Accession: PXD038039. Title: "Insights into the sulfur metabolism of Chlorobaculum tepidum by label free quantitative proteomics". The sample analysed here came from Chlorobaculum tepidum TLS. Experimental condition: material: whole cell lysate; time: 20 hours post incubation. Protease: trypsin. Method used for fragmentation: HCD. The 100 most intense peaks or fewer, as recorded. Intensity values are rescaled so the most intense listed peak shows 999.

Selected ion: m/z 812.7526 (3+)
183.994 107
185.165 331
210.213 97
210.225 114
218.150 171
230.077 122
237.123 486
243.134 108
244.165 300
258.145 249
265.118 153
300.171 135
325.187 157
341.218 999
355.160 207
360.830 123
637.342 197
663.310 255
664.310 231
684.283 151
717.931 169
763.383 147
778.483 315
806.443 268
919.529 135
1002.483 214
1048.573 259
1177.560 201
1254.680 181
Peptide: IVNDELTEIM(+15.99)GGQNQPLNLPPK
Est. probability: 60%
Runners-up: another sequence or form (40%)
Peak assignments: 185.17 -> a2; 244.17 -> y2; 325.19 -> int PLN; 341.22 -> y3; 778.48 -> y7